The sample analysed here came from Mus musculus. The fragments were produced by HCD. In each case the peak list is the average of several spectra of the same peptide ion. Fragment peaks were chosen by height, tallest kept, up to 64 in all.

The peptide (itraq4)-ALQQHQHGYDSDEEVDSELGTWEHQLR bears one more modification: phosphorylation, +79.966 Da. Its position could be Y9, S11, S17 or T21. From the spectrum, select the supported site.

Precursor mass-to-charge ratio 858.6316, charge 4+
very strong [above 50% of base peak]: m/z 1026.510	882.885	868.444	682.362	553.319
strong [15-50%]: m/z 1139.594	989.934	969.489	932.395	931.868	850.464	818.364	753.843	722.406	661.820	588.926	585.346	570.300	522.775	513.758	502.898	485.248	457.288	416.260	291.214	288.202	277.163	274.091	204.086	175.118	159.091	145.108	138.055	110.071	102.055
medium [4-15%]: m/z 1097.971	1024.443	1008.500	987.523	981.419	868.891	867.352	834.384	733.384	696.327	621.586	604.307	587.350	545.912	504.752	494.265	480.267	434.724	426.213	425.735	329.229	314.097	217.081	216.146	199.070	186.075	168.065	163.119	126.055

The modified site is S11, giving (itraq4)-ALQQHQHGYDS(ph)DEEVDSELGTWEHQLR. It is S11, and not Y9, that fits b9^2 at 604.307 and b10^2 at 661.820. b14^3 at 621.586, b13^2 at 867.352 and b14^2 at 931.868 can be matched with the modification on S11, but not with it on S17. The assignment to S11 agrees with y9^2 at 570.300, b14^2 at 931.868 and y9 at 1139.594, while the assignment to T21 does not.

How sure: 0.99
Peaks accounted for:
imm. E 102.055
imm. H 110.071
cleaved tag 145.108
imm. W 159.091
y1 175.118
internal SE-H2O 199.070
b1 216.146
internal SE 217.081
y4^2 277.163
y2 288.202
b2 329.229
y3 416.260
b6^2 425.735
y6-NH3^2 426.213
y6^2 434.724
b3 457.288
y7^2 485.248
b7^2 494.265
y8-H2O^2 504.752
y8^2 513.758
b8^2 522.775
y4 553.319
y9^2 570.300
b4 585.346
b9^2 604.307
b14^3 621.586
b10^2 661.820
y5 682.362
b11-H3PO4^2 696.327
b5 722.406
b12-H3PO4^2 753.843
b13-H3PO4^2 818.364
b6 850.464
b13^2 867.352
y6 868.444
b14-H3PO4^2 882.885
b14^2 931.868
y7 969.489
b7 987.523
b16-H3PO4^2 989.934
y8-H2O 1008.500
y8 1026.510
b18-H3PO4^2 1097.971
y9 1139.594